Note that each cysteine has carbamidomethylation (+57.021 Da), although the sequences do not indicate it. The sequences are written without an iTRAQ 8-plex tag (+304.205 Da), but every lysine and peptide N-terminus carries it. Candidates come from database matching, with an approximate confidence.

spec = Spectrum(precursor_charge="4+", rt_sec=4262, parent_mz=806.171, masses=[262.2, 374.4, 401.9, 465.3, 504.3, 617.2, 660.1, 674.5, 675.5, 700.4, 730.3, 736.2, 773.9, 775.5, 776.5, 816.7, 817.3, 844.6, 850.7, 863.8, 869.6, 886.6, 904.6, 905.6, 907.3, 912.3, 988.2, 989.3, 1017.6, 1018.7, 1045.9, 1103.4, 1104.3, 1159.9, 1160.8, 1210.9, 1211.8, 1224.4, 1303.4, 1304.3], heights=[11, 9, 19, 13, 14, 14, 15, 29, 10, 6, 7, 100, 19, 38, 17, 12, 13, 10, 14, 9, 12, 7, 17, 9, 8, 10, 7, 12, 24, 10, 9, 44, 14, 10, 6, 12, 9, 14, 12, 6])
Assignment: ERPDLQLQDRYEEIDLETGILESR - 90%
PTMs: only the fixed ones
Molecular formula: C131[13C]7H225N38[15N]O49
Monoisotopic mass: 3220.6519 Da
Explained intensity: 75%
Bond coverage: 11 of 23
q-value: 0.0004
Protein match: General transcription factor 3C polypeptide 1 (Gtf3c1, Q63505)
Location: 65-88
Residues whose order the peaks leave open: E1-D4, L5-D9, R10-E13, L21-E22, S23-R24
Peak annotations: 262.2 y2 +SR, 504.3 y4 +LE, 674.5 y6 +GI, 775.5 y7 +T, 904.6 y8 +E, 1017.6 y9 +L, 912.3 y15²⁺, 1210.9 y20²⁺, 401.9 b4²⁺, 700.4 b9²⁺, 989.3 b13²⁺, 660.1 b13³⁺, 1045.9 b14²⁺ +I, 1103.4 b15²⁺ +D, 736.2 b15³⁺, 1159.9 b16²⁺ +L, 1224.4 b17²⁺ +E, 816.7 b17³⁺, 1303.4 b19²⁺ +TG, 869.6 b19³⁺, 886.6 y8-H2O, 675.5 y6 iso1, 776.5 y7 iso1, 905.6 y8 iso1, 1018.7 y9 iso1

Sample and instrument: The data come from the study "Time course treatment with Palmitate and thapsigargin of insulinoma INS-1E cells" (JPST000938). Organism: Rattus rattus. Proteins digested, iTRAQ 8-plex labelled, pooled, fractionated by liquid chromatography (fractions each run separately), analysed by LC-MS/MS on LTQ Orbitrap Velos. Experimental condition: material: INS-1E insulinoma cells; strain: INS-1E. enzyme=trypsin. Fragmentation was carried out by CID, with LTQ Orbitrap Velos as the instrument. Fragment masses are of low resolution, good to about 0.5 m/z.